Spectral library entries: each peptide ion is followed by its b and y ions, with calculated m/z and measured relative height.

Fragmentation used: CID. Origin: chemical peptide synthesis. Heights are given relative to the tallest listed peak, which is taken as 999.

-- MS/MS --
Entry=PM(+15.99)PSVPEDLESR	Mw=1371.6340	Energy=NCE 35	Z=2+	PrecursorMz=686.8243
Product m/z | Int. | Ion
:-: | :-: | :-:
245.095 | 190 | b2+
262.151 | 20 | y2+
429.180 | 10 | b4+
504.278 | 50 | y4+
528.249 | 90 | b5+
564.780 | 90 | y10++
619.305 | 10 | y5+
638.298 | 60 | y11++
845.400 | 410 | y7+
869.371 | 40 | b8+
944.468 | 40 | y8+
1031.500 | 10 | y9+
1111.498 | 30 | b10+
1128.553 | 999 | y10+

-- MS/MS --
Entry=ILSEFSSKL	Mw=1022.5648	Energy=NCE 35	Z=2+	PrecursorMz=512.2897
Product m/z | Int. | Ion
:-: | :-: | :-:
227.175 | 280 | b2+
260.197 | 20 | y2+
314.207 | 40 | b3+
347.229 | 20 | y3+
399.206 | 20 | y7++
434.261 | 70 | y4+
443.250 | 40 | b4+
446.742 | 290 | b8++
455.748 | 50 | y8++
581.329 | 100 | y5+
590.318 | 50 | b5+
677.350 | 20 | b6+
710.372 | 60 | y6+
764.383 | 40 | b7+
797.404 | 999 | y7+
892.477 | 220 | b8+
910.488 | 60 | y8+

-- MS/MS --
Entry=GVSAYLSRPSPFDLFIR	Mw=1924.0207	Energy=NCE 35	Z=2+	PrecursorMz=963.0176
Product m/z | Int. | Ion
:-: | :-: | :-:
435.271 | 10 | y3+
548.355 | 539 | y4+
558.296 | 10 | b11++
663.382 | 20 | y5+
678.346 | 20 | b7+
724.406 | 10 | y12++
745.886 | 20 | b14++
805.938 | 40 | y13++
810.451 | 10 | y6+
819.420 | 10 | b15++
834.447 | 150 | b8+
841.457 | 10 | y14++
884.973 | 20 | y15++
907.504 | 50 | y7+
934.507 | 30 | y16++
994.536 | 30 | y8+
1018.532 | 40 | b10+
1091.588 | 390 | y9+
1262.653 | 60 | b12+
1334.722 | 10 | y11+
1377.680 | 999 | b13+
1490.764 | 50 | b14+
1637.832 | 40 | b15+
1750.916 | 110 | b16+
1768.938 | 20 | y15+

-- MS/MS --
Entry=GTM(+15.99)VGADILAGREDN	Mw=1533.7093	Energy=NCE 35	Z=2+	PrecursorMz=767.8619
Product m/z | Int. | Ion
:-: | :-: | :-:
248.088 | 13 | y2+
306.112 | 90 | b3+
377.130 | 102 | y3+
405.180 | 115 | b4+
444.233 | 64 | y8++
462.202 | 51 | b5+
501.746 | 26 | y9++
533.239 | 205 | b6+
537.265 | 51 | y10++
565.775 | 51 | y11++
579.800 | 90 | b12++
590.253 | 909 | y5+
615.310 | 38 | y12++
644.322 | 333 | b13++
648.266 | 115 | b7+
661.290 | 909 | y6+
688.827 | 333 | y13++
701.835 | 999 | b14++
739.351 | 230 | y14++
774.374 | 333 | y7+
874.434 | 371 | b9+
887.458 | 256 | y8+
945.471 | 525 | b10+
1002.492 | 487 | b11+
1073.522 | 166 | y10+
1130.544 | 589 | y11+
1158.594 | 269 | b12+
1229.612 | 179 | y12+
1287.636 | 128 | b13+
1402.663 | 26 | b14+

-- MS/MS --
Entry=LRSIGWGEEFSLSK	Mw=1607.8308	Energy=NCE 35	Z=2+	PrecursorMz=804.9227
Product m/z | Int. | Ion
:-: | :-: | :-:
234.145 | 97 | y2+
270.192 | 32 | b2+
347.229 | 161 | y3+
357.224 | 129 | b3+
385.719 | 32 | b7++
434.261 | 258 | y4+
448.722 | 580 | y8++
450.240 | 32 | b8++
470.309 | 161 | b4+
514.762 | 129 | b9++
527.330 | 193 | b5+
541.761 | 97 | y9++
570.272 | 32 | y10++
581.329 | 612 | y5+
588.296 | 97 | b10++
626.814 | 64 | y11++
631.812 | 97 | b11++
670.330 | 161 | y12++
688.354 | 193 | b12++
710.372 | 580 | y6+
713.409 | 741 | b6+
731.870 | 354 | b13++
748.381 | 451 | y13++
770.431 | 419 | b7+
839.415 | 97 | y7+
896.436 | 516 | y8+
899.473 | 644 | b8+
1028.516 | 935 | b9+
1082.515 | 258 | y9+
1139.537 | 483 | y10+
1175.584 | 516 | b10+
1252.621 | 97 | y11+
1262.616 | 387 | b11+
1339.653 | 193 | y12+
1375.700 | 999 | b12+
1462.733 | 548 | b13+

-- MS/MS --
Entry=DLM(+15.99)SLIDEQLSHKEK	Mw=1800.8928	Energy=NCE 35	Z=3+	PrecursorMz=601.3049
Product m/z | Int. | Ion
:-: | :-: | :-:
229.118 | 40 | b2+
376.154 | 50 | b3+
499.767 | 30 | y8++
541.309 | 10 | y4+
557.280 | 90 | y9++
576.270 | 40 | b5+
613.822 | 150 | y10++
670.364 | 100 | y11++
713.880 | 759 | y12++
787.398 | 999 | y13++
828.401 | 10 | b14++

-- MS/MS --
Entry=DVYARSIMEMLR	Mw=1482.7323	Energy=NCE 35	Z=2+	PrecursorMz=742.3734
Product m/z | Int. | Ion
:-: | :-: | :-:
378.166 | 10 | b3+
419.243 | 80 | y3+
518.276 | 20 | y8++
548.286 | 30 | y4+
553.794 | 30 | y9++
598.776 | 30 | b10++
605.304 | 40 | b5+
635.326 | 60 | y10++
679.327 | 70 | y5+
684.860 | 999 | y11++
692.336 | 20 | b6+
792.411 | 40 | y6+
805.420 | 30 | b7+
879.443 | 140 | y7+
936.461 | 30 | b8+
1065.503 | 160 | b9+
1196.544 | 70 | b10+
1309.628 | 90 | b11+

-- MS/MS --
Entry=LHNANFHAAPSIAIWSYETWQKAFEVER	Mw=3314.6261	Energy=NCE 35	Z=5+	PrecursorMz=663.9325
Product m/z | Int. | Ion
:-: | :-: | :-:
251.150 | 10 | b2+
304.162 | 10 | y2+
340.174 | 40 | y5++
403.230 | 80 | y3+
439.740 | 20 | y7++
448.898 | 130 | b13+++
453.222 | 10 | b8++
486.593 | 140 | b14+++
488.741 | 30 | b9++
503.769 | 30 | y8++
529.260 | 30 | y12+++
532.273 | 140 | y4+
548.620 | 210 | b15+++
550.273 | 20 | b5+
558.270 | 20 | y13+++
577.630 | 260 | b16+++
580.783 | 40 | b11++
596.809 | 160 | y9++
620.297 | 410 | y14+++
637.325 | 320 | b12++
647.333 | 140 | y10++
672.844 | 699 | b13++
674.999 | 50 | b18+++
679.341 | 200 | y5+
681.671 | 30 | y16+++
697.342 | 60 | b6+
708.681 | 110 | b19+++
711.854 | 240 | y11++
729.386 | 999 | b14++
748.376 | 20 | y18+++
750.378 | 40 | y6+
770.708 | 20 | b20+++
793.386 | 559 | y12++
804.406 | 30 | y20+++
813.394 | 120 | b21+++
822.426 | 100 | b15++
828.085 | 60 | y21+++
834.401 | 20 | b7+
836.902 | 719 | y13++
856.092 | 330 | b22+++
865.942 | 70 | b16++
873.771 | 10 | y22+++
879.771 | 190 | b23+++
922.794 | 30 | y23+++
929.942 | 599 | y14++
947.473 | 10 | b17++
976.475 | 20 | b9+
986.484 | 70 | y15++
1011.995 | 20 | b18++
1022.002 | 20 | y16++
1062.519 | 20 | b19++

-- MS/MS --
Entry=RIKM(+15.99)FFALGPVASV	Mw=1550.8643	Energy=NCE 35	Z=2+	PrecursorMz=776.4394
Product m/z | Int. | Ion
:-: | :-: | :-:
270.192 | 50 | b2+
276.155 | 20 | y3+
398.287 | 50 | b3+
455.752 | 20 | b7++
472.277 | 190 | y5+
512.294 | 50 | b8++
529.298 | 290 | y6+
540.805 | 40 | b9++
545.323 | 60 | b4+
589.331 | 130 | b10++
638.865 | 609 | b11++
641.847 | 10 | y12++
642.382 | 370 | y7+
674.384 | 649 | b12++
692.391 | 100 | b5+
698.389 | 10 | y13++
713.419 | 120 | y8+
717.900 | 440 | b13++
839.460 | 230 | b6+
860.488 | 40 | y9+
910.497 | 430 | b7+
1007.556 | 60 | y10+
1023.581 | 999 | b8+
1080.602 | 430 | b9+
1154.591 | 20 | y11+
1276.724 | 70 | b11+
1347.761 | 20 | b12+

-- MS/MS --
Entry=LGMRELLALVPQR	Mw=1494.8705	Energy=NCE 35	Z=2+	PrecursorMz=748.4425
Product m/z | Int. | Ion
:-: | :-: | :-:
303.178 | 20 | y2+
400.230 | 390 | y3+
442.755 | 10 | b8++
458.254 | 110 | b4+
499.299 | 170 | y4+
587.297 | 70 | b5+
597.870 | 50 | y10++
612.383 | 260 | y5+
663.390 | 70 | y11++
683.420 | 450 | y6+
691.900 | 70 | y12++
700.381 | 40 | b6+
796.504 | 270 | y7+
813.465 | 80 | b7+
884.502 | 120 | b8+
909.588 | 240 | y8+
997.586 | 310 | b9+
1038.631 | 350 | y9+
1096.655 | 999 | b10+
1321.766 | 260 | b12+

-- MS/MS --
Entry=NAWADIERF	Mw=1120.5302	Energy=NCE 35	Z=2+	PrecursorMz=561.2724
Product m/z | Int. | Ion
:-: | :-: | :-:
166.086 | 30 | y1+
186.087 | 110 | b2+
322.187 | 110 | y2+
372.167 | 609 | b3+
443.204 | 210 | b4+
451.230 | 180 | y3+
468.732 | 350 | y7++
478.733 | 719 | b8++
504.251 | 30 | y8++
671.315 | 80 | b6+
679.341 | 340 | y5+
750.378 | 999 | y6+
800.357 | 60 | b7+
936.457 | 559 | y7+
956.458 | 100 | b8+

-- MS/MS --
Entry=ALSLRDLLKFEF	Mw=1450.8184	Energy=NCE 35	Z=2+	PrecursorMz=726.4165
Product m/z | Int. | Ion
:-: | :-: | :-:
295.129 | 11 | y2+
442.197 | 79 | y3+
456.247 | 11 | y7++
505.821 | 68 | b9++
534.298 | 23 | y8++
541.346 | 68 | b5+
570.292 | 806 | y4+
579.356 | 568 | b10++
590.840 | 11 | y9++
634.356 | 204 | y10++
643.877 | 999 | b11++
656.373 | 193 | b6+
683.376 | 91 | y5+
690.898 | 34 | y11++
769.457 | 193 | b7+
796.460 | 68 | y6+
882.541 | 988 | b8+
911.487 | 23 | y7+
1010.636 | 919 | b9+
1067.588 | 23 | y8+
1157.704 | 102 | b10+
1267.704 | 34 | y10+

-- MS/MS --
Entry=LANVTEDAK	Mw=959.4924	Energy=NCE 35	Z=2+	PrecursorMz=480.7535
Product m/z | Int. | Ion
:-: | :-: | :-:
147.113 | 20 | y1+
185.128 | 270 | b2+
218.150 | 120 | y2+
299.171 | 180 | b3+
333.177 | 50 | y3+
388.693 | 150 | y7++
398.240 | 290 | b4+
424.211 | 30 | y8++
462.219 | 160 | y4+
499.287 | 50 | b5+
563.267 | 839 | y5+
628.330 | 20 | b6+
662.336 | 240 | y6+
743.357 | 120 | b7+
776.378 | 999 | y7+
814.394 | 20 | b8+
847.416 | 120 | y8+

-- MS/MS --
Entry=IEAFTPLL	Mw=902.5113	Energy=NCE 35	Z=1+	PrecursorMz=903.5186
Product m/z | Int. | Ion
:-: | :-: | :-:
314.171 | 78 | b3+
342.239 | 882 | y3+
443.286 | 441 | y4+
461.239 | 39 | b4+
562.287 | 999 | b5+
590.355 | 143 | y5+
659.340 | 104 | b6+
661.392 | 143 | y6+
772.424 | 753 | b7+
790.435 | 26 | y7+